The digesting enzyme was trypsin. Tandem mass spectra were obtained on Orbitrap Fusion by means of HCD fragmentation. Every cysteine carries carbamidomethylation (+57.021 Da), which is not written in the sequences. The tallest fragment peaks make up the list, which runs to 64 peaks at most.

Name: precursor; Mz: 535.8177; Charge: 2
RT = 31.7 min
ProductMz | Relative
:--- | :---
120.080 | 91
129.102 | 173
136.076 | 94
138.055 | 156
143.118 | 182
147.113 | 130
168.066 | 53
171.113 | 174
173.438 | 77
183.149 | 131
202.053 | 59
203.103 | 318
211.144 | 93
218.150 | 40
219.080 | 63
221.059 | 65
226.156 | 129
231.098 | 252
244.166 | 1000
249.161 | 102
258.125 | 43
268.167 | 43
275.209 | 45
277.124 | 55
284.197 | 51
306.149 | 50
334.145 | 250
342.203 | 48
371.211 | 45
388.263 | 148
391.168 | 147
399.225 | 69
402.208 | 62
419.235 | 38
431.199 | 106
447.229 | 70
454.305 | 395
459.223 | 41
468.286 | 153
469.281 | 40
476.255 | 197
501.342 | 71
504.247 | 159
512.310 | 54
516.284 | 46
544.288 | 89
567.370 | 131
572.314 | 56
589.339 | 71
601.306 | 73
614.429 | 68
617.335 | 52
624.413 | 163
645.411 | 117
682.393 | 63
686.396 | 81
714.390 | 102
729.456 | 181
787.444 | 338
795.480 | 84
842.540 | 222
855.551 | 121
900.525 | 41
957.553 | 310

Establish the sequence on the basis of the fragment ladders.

Precursor m/z = 535.8177, charge = 2+, neutral mass = 1069.621 Da.

Beginning at water plus a proton (19.018), read the y ions from the C-terminus:
y1 147.113: +128.095 = K
y2 244.166: +97.053 = P
y4 454.305: +210.139 = a gap that could be L/I + P
y6 624.413: +170.108 = a gap that could be A + V, or G + L/I
y7 787.444: +163.031 = M(+31.99)
y8 900.525: +113.081 = L/I
y9 957.553: +57.028 = G
End of the y ladder to MH+: 113.08 = L/I

b-ion series, N-terminus onward, starting at 1.007 (a proton):
b2 171.113: +170.106 = a gap that could be A + V, or G + L/I
b3 284.197: +113.084 = L/I
b4 447.229: +163.032 = M(+31.99)
b5 504.247: +57.018 = G
b6 617.335: +113.088 = L/I
b7 714.390: +97.055 = P
The whole peptide (MH+ - H2O) lies 338.23 above the last b ion, matching residues left unassigned

Given the precursor mass, the b ion at 714.390 and the y ion at 244.166 break bonds that are 113.08 apart: L/I

matched_peptide = IGIM[Dioxidation]GIPIPK; calculated_mass = 1069.621 Da. The mass differences alone cannot distinguish L from I.

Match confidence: fairly confident, 90%
Fragment assignments: 129.102 = y1-H2O; 143.118 = a2; 147.113 = y1; 171.113 = b2; 226.156 = y2-H2O; 244.166 = y2; 268.167 = int GIP; 284.197 = b3; 334.145 = int GIM[Dioxidation]; 391.168 = int GIM[Dioxidation]G; 419.235 = a4; 431.199 = int M[Dioxidation]GIP; 447.229 = b4; 454.305 = y4; 476.255 = a5; 504.247 = b5; 589.339 = a6; 617.335 = b6; 624.413 = y6; 686.396 = a7; 714.390 = b7; 787.444 = y7; 900.525 = y8; 957.553 = y9